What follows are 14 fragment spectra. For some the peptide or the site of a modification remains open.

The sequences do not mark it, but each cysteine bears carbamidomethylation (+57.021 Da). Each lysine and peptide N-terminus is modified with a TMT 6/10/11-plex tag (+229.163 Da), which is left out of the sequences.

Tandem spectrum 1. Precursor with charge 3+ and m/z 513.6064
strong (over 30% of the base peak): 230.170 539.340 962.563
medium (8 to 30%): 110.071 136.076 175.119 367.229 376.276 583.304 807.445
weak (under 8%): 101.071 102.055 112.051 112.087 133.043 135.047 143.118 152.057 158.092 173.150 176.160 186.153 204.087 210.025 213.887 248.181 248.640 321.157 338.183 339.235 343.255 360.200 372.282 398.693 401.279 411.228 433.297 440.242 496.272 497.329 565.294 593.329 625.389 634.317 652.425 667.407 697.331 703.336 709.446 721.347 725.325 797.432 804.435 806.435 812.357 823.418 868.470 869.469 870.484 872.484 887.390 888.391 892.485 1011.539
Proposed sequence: HESCSGLYK
Certainty: 0.99
Peak labels: 376.276 (y1), 539.340 (y2), 652.425 (y3), 709.446 (y4), 367.229 (b1), 496.272 (b2), 248.640 (b2(2+)), 583.304 (b3), 887.390 (b6), 565.294 (b3-H2O), 725.325 (b4-H2O), 812.357 (b5-H2O), 339.235 (a1), 102.055 (imm(E)), 110.071 (imm(H)), 133.043 (imm(C(cam))), 136.076 (imm(Y)), 230.170 (tag ion)

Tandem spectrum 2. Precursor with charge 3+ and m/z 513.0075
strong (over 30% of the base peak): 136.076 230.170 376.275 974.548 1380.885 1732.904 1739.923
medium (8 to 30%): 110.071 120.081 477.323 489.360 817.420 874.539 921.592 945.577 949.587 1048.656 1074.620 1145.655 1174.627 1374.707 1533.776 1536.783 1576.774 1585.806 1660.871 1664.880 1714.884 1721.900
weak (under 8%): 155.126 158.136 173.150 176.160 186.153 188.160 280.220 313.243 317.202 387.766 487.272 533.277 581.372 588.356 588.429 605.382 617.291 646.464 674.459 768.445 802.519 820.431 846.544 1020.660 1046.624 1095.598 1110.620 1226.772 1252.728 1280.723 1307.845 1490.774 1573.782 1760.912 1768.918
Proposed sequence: KQSFVLK
Certainty: 0.80
Other contenders: AKQYVLK (0.10)
Another sequence also explains some of the peaks.
Peak labels (top candidate): 376.275 (y1), 489.360 (y2), 588.429 (y3), 802.519 (b3), 949.587 (b4), 1048.656 (b5), 581.372 (b6(2+)), 921.592 (a4), 1020.660 (a5), 120.081 (imm(F)), 230.170 (tag ion)

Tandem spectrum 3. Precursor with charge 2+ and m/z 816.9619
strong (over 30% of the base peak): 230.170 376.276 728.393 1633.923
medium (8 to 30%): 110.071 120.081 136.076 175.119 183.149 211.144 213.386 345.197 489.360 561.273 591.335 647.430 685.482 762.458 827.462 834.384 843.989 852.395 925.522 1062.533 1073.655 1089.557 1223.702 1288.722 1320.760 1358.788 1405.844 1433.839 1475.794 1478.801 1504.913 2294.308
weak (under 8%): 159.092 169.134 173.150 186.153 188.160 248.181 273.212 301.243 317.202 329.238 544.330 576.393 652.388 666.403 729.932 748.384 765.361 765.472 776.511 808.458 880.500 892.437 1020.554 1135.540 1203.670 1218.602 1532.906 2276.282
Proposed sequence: DTDGFSPLLLAVR
Certainty: 0.90
Peak labels: 175.119 (y1), 345.197 (b1), 561.273 (b3), 765.361 (b5), 852.395 (b6), 1062.533 (b8), 834.384 (b6-H2O), 317.202 (a1), 120.081 (imm(F)), 230.170 (tag ion)

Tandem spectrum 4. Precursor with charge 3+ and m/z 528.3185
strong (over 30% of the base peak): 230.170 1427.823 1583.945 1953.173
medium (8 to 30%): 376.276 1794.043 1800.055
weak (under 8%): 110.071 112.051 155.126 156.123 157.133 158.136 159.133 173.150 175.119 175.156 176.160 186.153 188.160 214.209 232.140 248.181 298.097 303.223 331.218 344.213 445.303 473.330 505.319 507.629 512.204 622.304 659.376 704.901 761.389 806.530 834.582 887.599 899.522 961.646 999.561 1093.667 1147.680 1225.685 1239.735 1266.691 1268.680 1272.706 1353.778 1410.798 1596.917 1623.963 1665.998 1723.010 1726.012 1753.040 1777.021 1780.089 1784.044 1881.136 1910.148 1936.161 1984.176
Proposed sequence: NYDKVEK
Certainty: 0.90
Peak labels: 376.276 (y1), 505.319 (y2), 961.646 (y4), 1239.735 (y6), 344.213 (b1), 622.304 (b3), 230.170 (tag ion)

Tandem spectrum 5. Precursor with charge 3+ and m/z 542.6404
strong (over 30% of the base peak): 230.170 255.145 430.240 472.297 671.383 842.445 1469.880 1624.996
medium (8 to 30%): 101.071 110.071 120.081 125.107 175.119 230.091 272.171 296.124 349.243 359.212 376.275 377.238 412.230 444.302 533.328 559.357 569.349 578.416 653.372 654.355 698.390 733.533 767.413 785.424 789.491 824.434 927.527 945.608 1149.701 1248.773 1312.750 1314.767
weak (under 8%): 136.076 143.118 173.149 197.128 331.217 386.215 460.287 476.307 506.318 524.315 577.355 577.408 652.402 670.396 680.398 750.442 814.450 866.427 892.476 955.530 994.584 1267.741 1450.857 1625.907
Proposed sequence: ELPESGIQLGTPR
Certainty: 0.99
Peak labels: 175.119 (y1), 272.171 (y2), 430.240 (y4), 671.383 (y6), 359.212 (b1), 472.297 (b2), 569.349 (b3), 698.390 (b4), 785.424 (b5), 842.445 (b6), 955.530 (b7), 255.145 (y2-NH3), 412.230 (y4-H2O), 653.372 (y6-H2O), 654.355 (y6-NH3), 767.413 (b5-H2O), 824.434 (b6-H2O), 331.217 (a1), 444.302 (a2), 670.396 (a4), 814.450 (a6), 1625.907 (p), 101.071 (imm(Q)), 230.170 (tag ion)

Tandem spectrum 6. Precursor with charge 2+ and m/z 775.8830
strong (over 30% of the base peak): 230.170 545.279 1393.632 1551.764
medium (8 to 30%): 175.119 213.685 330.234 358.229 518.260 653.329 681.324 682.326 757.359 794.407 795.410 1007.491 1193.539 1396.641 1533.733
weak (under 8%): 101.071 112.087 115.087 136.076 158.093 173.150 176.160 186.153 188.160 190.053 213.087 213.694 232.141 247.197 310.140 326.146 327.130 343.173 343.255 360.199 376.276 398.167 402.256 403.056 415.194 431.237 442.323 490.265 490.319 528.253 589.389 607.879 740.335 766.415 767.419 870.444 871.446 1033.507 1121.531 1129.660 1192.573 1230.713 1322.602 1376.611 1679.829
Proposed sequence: QCYLPDNAQGR
Certainty: 0.99
Peak labels: 175.119 (y1), 232.141 (y2), 360.199 (y3), 431.237 (y4), 545.279 (y5), 757.359 (y7), 870.444 (y8), 1033.507 (y9), 1193.539 (y10), 358.229 (b1), 518.260 (b2), 681.324 (b3), 794.407 (b4), 158.093 (y1-NH3), 343.173 (y3-NH3), 528.253 (y5-NH3), 740.335 (y7-NH3), 330.234 (a1), 490.265 (a2), 653.329 (a3), 766.415 (a4), 327.130 (int PDN), 398.167 (int PDNA), 101.071 (imm(Q)), 112.087 (imm(R-NH3)), 136.076 (imm(Y)), 230.170 (tag ion)

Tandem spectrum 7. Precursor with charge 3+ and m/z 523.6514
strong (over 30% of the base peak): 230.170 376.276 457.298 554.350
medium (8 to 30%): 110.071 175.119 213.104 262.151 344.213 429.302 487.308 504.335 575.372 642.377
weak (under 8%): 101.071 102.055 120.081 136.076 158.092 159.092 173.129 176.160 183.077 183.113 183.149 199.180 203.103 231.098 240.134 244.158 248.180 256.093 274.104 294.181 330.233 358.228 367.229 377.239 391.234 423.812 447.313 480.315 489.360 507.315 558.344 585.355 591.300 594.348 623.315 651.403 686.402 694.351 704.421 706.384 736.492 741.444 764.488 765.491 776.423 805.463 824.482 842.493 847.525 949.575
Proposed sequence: NLPPLTEAQK
Certainty: 0.99
Peak labels: 376.276 (y1), 504.335 (y2), 575.372 (y3), 704.421 (y4), 805.463 (y5), 344.213 (b1), 457.298 (b2), 554.350 (b3), 651.403 (b4), 764.488 (b5), 487.308 (y2-NH3), 244.158 (y2-NH3(2+)), 558.344 (y3-NH3), 686.402 (y4-H2O), 847.525 (b6-H2O), 429.302 (a2), 736.492 (a5), 203.103 (int TE-CO), 231.098 (int TE), 101.071 (imm(Q)), 102.055 (imm(E)), 230.170 (tag ion)

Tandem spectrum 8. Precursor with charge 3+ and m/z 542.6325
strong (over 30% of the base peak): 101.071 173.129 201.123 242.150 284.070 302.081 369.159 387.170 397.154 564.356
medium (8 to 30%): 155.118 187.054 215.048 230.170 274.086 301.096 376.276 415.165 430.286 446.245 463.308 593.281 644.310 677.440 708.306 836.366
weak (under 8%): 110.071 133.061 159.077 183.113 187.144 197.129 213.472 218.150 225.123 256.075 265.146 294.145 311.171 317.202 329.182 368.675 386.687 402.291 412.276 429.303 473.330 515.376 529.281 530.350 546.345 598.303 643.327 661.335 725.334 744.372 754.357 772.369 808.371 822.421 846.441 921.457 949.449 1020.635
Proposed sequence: TDM[Oxidation]DQIITSK
Certainty: 0.90
Peak labels: 376.276 (y1), 463.308 (y2), 564.356 (y3), 677.440 (y4), 446.245 (b2), 593.281 (b3), 708.306 (b4), 836.366 (b5), 949.449 (b6), 546.345 (y3-H2O), 529.281 (b3-CH4SO), 644.310 (b4-CH4SO), 772.369 (b5-CH4SO), 808.371 (a5), 921.457 (a6), 101.071 (imm(Q)), 230.170 (tag ion)

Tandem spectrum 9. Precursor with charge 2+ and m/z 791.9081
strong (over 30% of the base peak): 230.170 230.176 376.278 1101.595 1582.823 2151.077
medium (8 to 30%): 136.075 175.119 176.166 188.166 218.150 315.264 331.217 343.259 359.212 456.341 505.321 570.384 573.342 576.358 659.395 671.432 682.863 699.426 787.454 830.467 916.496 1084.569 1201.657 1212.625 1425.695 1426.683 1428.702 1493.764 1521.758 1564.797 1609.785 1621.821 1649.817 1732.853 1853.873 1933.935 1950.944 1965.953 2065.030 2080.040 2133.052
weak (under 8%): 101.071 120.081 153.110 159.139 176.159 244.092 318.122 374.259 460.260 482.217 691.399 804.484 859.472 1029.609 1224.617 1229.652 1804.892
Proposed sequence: ETLTQGLEFCR
Certainty: 0.90
Peak labels: 175.119 (y1), 482.217 (y3), 359.212 (b1), 460.260 (b2), 573.342 (b3), 859.472 (b6), 1101.595 (b8), 318.122 (y2-NH3), 1084.569 (b8-NH3), 331.217 (a1), 101.071 (imm(Q)), 120.081 (imm(F)), 230.170 (tag ion)

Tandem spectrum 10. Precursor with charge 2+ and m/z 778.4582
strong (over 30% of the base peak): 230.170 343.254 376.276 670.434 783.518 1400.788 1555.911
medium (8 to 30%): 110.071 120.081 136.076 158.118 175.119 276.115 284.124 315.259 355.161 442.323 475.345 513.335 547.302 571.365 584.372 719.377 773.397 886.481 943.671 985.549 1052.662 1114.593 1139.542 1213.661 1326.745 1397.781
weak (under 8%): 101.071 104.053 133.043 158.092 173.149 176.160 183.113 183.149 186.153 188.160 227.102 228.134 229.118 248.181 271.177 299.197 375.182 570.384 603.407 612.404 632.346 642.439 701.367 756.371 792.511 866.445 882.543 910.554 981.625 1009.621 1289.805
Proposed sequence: LVEVIPEGAMLR
Certainty: 0.99
Peak labels: 175.119 (y1), 547.302 (y5), 773.397 (y7), 886.481 (y8), 985.549 (y9), 1114.593 (y10), 1213.661 (y11), 343.254 (b1), 442.323 (b2), 571.365 (b3), 670.434 (b4), 783.518 (b5), 1009.621 (b7), 158.092 (y1-NH3), 271.177 (y2-NH3), 756.371 (y7-NH3), 315.259 (a1), 642.439 (a4), 981.625 (a7), 1555.911 (p), 284.124 (int PEG), 355.161 (int PEGA), 104.053 (imm(M)), 230.170 (tag ion)

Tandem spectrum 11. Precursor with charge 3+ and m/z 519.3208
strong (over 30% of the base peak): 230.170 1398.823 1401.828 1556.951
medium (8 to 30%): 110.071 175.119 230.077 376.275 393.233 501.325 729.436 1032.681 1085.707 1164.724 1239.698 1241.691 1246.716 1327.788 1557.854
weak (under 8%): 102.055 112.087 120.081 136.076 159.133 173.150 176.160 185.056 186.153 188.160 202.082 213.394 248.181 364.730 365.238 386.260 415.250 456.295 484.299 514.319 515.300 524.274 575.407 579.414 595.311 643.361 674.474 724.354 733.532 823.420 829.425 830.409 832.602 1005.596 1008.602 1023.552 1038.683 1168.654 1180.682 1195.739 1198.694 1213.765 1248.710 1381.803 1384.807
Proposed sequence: YMAEVKK
Certainty: 0.90
Peak labels: 376.275 (y1), 733.532 (y2), 832.602 (y3), 1032.681 (y5), 393.233 (b1), 524.274 (b2), 595.311 (b3), 724.354 (b4), 823.420 (b5), 1180.682 (b6), 365.238 (a1), 102.055 (imm(E)), 136.076 (imm(Y)), 230.170 (tag ion)

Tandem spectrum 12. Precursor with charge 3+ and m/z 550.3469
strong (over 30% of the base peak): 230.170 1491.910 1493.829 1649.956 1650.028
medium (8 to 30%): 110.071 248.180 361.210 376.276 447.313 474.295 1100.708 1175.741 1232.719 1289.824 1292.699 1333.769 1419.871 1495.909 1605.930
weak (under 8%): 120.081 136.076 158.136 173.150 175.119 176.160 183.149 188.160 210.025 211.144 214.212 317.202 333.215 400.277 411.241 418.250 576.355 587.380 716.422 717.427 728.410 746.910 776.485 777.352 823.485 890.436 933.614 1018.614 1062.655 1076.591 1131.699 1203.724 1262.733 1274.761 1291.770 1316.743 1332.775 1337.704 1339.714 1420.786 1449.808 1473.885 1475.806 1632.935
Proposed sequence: MILEKEAK
Certainty: 0.90
Peak labels: 376.276 (y1), 447.313 (y2), 576.355 (y3), 933.614 (y4), 1062.655 (y5), 1175.741 (y6), 361.210 (b1), 474.295 (b2), 587.380 (b3), 716.422 (b4), 333.215 (a1), 230.170 (tag ion)

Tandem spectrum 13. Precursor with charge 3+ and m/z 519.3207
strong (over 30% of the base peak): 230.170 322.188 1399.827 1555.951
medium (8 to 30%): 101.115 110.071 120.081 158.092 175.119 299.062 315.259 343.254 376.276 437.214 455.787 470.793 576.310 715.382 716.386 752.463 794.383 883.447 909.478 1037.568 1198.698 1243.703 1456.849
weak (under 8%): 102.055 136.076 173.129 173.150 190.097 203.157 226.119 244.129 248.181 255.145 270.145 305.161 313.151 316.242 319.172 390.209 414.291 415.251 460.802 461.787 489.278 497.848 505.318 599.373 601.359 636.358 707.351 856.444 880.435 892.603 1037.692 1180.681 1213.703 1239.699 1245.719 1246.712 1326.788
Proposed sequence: LKGYMEK
Certainty: 0.90
Peak labels: 376.276 (y1), 505.318 (y2), 636.358 (y3), 856.444 (y5), 1213.703 (y6), 343.254 (b1), 460.802 (b4(2+)), 1180.681 (b6), 315.259 (a1), 1555.951 (p), 102.055 (imm(E)), 136.076 (imm(Y)), 230.170 (tag ion)

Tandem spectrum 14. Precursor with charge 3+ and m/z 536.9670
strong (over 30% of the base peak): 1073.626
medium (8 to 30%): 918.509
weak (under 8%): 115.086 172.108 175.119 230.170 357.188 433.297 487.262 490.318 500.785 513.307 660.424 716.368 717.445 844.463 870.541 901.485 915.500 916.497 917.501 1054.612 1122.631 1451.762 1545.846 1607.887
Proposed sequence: AKPDHDPNTR
Certainty: 0.90
Peak labels: 175.119 (y1), 487.262 (y4), 870.541 (b4), 1122.631 (b6), 230.170 (tag ion)

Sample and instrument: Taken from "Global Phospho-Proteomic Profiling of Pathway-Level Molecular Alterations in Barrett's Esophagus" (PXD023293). This one is from Homo sapiens. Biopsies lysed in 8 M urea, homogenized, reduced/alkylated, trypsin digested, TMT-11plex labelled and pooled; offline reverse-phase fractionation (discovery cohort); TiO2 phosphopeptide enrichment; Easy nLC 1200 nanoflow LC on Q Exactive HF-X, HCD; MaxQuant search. The digestion used trypsin. Acquisition instrument: Q Exactive HF-X. Peaks come from MaxQuant's processed lists, in which most multiply charged fragments are given as 1+.